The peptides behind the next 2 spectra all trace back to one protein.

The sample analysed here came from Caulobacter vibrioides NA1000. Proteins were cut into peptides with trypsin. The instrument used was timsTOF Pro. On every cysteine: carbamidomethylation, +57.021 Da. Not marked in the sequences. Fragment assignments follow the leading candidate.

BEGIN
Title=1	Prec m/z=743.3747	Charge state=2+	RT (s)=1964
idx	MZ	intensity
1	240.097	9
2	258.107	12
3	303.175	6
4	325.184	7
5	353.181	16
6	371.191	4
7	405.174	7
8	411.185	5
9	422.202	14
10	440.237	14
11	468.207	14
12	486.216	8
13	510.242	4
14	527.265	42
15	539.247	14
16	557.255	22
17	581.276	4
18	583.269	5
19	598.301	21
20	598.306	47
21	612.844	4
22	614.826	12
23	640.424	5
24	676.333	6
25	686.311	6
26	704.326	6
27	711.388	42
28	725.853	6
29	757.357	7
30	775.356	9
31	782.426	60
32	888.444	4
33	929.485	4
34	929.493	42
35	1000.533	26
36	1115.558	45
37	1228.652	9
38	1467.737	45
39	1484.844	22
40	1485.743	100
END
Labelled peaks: 303.175 -> y2 +QR, 440.237 -> y3 +H, 527.265 -> y4 +S, 598.306 -> y5 +A, 711.388 -> y6 +L, 782.426 -> y7 +A, 929.493 -> y8 +F, 1000.533 -> y9 +A, 1115.558 -> y10 +D, 1228.652 -> y11 +L, 614.826 -> y11(2+), 258.107 -> b2 +EQ, 371.191 -> b3 +L, 486.216 -> b4 +D, 557.255 -> b5 +A, 704.326 -> b6 +F, 775.356 -> b7 +A, 888.444 -> b8 +L, 510.242 -> y4-NH3, 581.276 -> y5-NH3, 240.097 -> b2-H2O, 353.181 -> b3-H2O, 468.207 -> b4-H2O, 539.247 -> b5-H2O, 686.311 -> b6-H2O, 757.357 -> b7-H2O, 676.333 -> a6, 1485.743 -> p, 405.174 -> DAFA internal
Best match: EQLDAFALASHQR - 0.99

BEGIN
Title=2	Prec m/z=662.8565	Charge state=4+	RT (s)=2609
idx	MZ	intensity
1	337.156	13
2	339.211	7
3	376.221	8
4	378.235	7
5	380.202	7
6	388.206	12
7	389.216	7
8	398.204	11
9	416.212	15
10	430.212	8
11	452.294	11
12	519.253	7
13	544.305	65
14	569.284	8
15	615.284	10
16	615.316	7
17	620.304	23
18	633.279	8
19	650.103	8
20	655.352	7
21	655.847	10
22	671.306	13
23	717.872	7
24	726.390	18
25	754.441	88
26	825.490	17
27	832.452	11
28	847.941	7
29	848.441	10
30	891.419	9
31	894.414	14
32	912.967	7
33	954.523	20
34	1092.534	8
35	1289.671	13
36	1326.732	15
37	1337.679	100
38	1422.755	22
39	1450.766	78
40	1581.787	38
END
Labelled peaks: 376.221 -> y3 +TQK, 544.305 -> y5 +PA, 754.441 -> y7 +PI, 825.490 -> y8 +A, 954.523 -> y9 +E, 388.206 -> b3 +IHH, 519.253 -> b4 +M, 620.304 -> b5 +T, 832.452 -> b7 +VI, 1337.679 -> b12, 1450.766 -> b13 +I, 1581.787 -> b14 +M, 847.941 -> b15(2+) +L, 398.204 -> PATQ internal, 848.441 -> b15(2+) M+1
Best match: IHHMTVIGHDPVIMLEAPIPATQK - 0.99

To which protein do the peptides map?
3-ketoacyl-CoA thiolase (CCNA_00820, A0A0H3C6D4).

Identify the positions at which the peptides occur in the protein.
EQLDAFALASHQR (171-183), IHHMTVIGHDPVIMLEAPIPATQK (273-296).

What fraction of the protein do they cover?
37 of 390 residues covered (9%).